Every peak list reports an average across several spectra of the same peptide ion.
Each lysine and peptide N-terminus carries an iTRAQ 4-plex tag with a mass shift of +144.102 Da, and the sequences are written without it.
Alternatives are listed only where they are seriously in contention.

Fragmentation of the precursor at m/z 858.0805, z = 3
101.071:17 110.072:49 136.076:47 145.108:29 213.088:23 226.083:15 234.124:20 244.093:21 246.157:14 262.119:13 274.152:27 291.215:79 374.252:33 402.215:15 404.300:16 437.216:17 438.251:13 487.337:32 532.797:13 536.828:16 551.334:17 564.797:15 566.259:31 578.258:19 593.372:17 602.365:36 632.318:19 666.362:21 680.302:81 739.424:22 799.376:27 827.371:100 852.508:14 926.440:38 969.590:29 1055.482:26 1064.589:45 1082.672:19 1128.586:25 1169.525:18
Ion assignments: y1 +K (291.22) | y2 +M[+15.9949] (438.25) | y3 +I (551.33) | y4 +D (666.36) | y5++ +H (402.22) | y8 +PDL (1128.59) | y8++ (564.80) | b1 +E (274.15) | b2 +Y (437.22) | b3 +E (566.26) | b4 +N (680.30) | b5 +F (827.37) | b6 +V (926.44) | b7 +E (1055.48) | b8 +N (1169.53) | y2-CH4SO (374.25) | y3-CH4SO (487.34) | y4-CH4SO (602.37) | y5-CH4SO (739.42) | y6-CH4SO (852.51) | y8-CH4SO (1064.59) | y8-CH4SO++ (532.80) | a1 (246.16) | a5 (799.38) | int(PD) (213.09) | int(EN-H2O) (226.08) | int(NF-CO) (234.12) | int(EN) (244.09) | int(NF) (262.12) | int(PDLHD) (578.26) | Imm-Q (101.07) | Imm-H (110.07) | Imm-Y (136.08) | intact tag (145.11)
Interpretation: EYENFVENFQPDLHDIM[+15.9949]K
Conf.: 99%
Next best: n/a
Calculated mass: 2571.2195 Da
Intensity explained: 90%
Protein: High molecular weight rhoptry protein 2 (RhopH2, C0H571)
Residues whose order the peaks leave open: F9-Q10, P11-L13

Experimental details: The sample comes from Plasmodium falciparum. Fragmentation was carried out by HCD.